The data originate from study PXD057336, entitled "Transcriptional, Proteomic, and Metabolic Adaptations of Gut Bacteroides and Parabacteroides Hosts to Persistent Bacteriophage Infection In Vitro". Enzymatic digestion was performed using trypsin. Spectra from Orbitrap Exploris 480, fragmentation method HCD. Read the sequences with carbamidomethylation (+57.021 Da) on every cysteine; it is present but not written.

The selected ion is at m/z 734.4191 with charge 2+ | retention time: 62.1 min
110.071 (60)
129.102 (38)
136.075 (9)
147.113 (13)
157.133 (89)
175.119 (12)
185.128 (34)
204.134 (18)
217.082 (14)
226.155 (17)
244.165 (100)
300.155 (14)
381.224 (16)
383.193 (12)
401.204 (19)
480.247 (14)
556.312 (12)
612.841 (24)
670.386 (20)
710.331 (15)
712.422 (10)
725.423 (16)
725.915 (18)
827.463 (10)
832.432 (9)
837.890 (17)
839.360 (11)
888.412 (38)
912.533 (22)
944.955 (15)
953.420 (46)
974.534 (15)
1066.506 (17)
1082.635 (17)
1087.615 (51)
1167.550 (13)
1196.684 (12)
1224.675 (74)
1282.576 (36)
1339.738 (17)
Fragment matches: y1 +K = 147.11; y2 +P = 244.17; y3 +H = 381.22; y6 +AFL = 712.42; y8 +SI = 912.53; y10 +GL = 1082.64; y13 +GAE = 1339.74; b6 = 556.31; b9 +SIA = 827.46; b10 +F = 974.53; b11 +L = 1087.62; b12 +H = 1224.68; b12++ = 612.84; y1-H2O = 129.10; y2-H2O = 226.16; a12 = 1196.68; H immonium = 110.07
Sequences that fit:
1. KGAEGLSIAFLHPK	99%
Theoretical neutral mass: 1466.8245 Da
Error: -0.6 ppm
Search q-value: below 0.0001
Protein match: Methylmalonyl-CoA epimerase (mce, A0AB37MDU6)
Protein positions: 109-122
Protein's organism: Bacteroides intestinalis
Residues whose order the peaks leave open: G2-E4, G5-L6, S7-I8
Probable co-eluting peptide: AIDTLNETEFEGK, charge 2, m/z 733.85; its peaks: b2 = 185.13; y2 = 204.13; b3 = 300.16; b4 = 401.20; y4 = 480.25; y8 = 953.42; y9 = 1066.51; y10 = 1167.55; y11 = 1282.58